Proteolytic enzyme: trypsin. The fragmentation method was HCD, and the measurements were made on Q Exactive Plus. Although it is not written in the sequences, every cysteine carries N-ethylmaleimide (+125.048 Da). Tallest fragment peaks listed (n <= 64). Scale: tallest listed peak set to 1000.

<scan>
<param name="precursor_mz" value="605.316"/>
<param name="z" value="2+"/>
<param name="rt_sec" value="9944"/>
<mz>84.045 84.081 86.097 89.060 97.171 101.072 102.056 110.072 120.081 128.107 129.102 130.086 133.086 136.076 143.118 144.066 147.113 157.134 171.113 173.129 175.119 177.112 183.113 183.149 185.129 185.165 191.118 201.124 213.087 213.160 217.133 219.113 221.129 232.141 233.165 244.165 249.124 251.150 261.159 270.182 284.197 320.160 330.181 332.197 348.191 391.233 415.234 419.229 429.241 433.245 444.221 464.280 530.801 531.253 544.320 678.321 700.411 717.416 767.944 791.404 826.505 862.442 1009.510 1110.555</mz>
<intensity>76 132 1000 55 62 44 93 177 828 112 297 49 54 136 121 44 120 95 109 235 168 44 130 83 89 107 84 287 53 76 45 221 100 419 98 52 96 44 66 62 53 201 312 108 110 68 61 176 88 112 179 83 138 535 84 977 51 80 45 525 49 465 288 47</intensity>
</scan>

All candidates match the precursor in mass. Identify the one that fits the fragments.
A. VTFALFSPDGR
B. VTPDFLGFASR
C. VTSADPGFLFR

Selected: A, VTFALFSPDGR.

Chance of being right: 99%
Fragment matches: 86.097 immonium L/I, 120.081 immonium F, 157.134 int(AL-CO), 173.129 a2, 175.119 y1, 183.113 b2-H2O, 185.129 int(AL), 191.118 int(FA-CO), 201.124 b2, 213.087 int(PD), 219.113 int(FA), 221.129 int(TF-CO), 232.141 y2, 233.165 int(LF-CO), 249.124 int(TF), 261.159 int(LF), 320.160 int(TFA), 330.181 b3-H2O, 332.197 int(FAL), 348.191 b3, 391.233 a4, 419.229 b4, 433.245 int(TFAL), 444.221 y4, 531.253 y5, 678.321 y6, 791.404 y7, 862.442 y8, 1009.510 y9, 1110.555 y10